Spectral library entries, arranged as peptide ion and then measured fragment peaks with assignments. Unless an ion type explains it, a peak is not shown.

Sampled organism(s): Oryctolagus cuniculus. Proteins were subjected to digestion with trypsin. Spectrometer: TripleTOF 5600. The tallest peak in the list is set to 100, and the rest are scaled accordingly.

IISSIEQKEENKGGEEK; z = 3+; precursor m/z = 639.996
129.102, int 42 y1-H2O
175.070, int 10 internal-SS
199.182, int 100 a2
227.173, int 28 b2
244.091, int 13 internal-EN
258.146, int 35 y2-H2O
276.160, int 27 y2
371.191, int 18 internal-IEQ
383.231, int 9 b4-H2O
387.194, int 13 y3-H2O
462.211, int 16 y4
501.228, int 22 y5-H2O
519.237, int 57 y5
629.311, int 23 y11-H2O^2+
629.799, int 16 y11-NH3^2+
647.338, int 32 y6
693.833, int 18 y12-H2O^2+
759.364, int 15 y13^2+
761.380, int 21 y7
802.889, int 14 y14^2+
872.406, int 12 y8-H2O
890.430, int 23 y8
1019.464, int 69 y9
1129.549, int 14 y10-H2O
1147.550, int 52 y10
1257.587, int 10 y11-H2O
1258.569, int 23 y11-NH3
1275.622, int 15 y11
1404.635, int 27 y12
1673.803, int 19 y15-H2O
1691.803, int 84 y15
1804.890, int 27 y16
Probability: 0.99

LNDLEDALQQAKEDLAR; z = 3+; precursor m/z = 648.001
102.055, int 19 Imm-E
175.121, int 34 y1
211.104, int 27 b2-NH3
242.148, int 24 internal-LQ
300.154, int 24 internal-DAL
315.166, int 24 a3
316.114, int 29 internal-EDA
343.162, int 100 b3
359.241, int 55 y3
393.213, int 29 y7-NH3^2+
474.261, int 53 y4
585.289, int 17 b5
603.315, int 46 y5
621.843, int 18 y11^2+
731.417, int 43 y6
735.365, int 6 y13-NH3^2+
743.881, int 19 y13^2+
802.447, int 99 y7
857.948, int 19 y15^2+
913.474, int 53 y8-NH3
914.944, int 14 y16^2+
930.498, int 61 y8
1041.538, int 50 y9-NH3
1058.563, int 72 y9
1171.644, int 24 y10
1242.686, int 10 y11
1357.691, int 19 y12
1486.754, int 10 y13
Probability: 0.99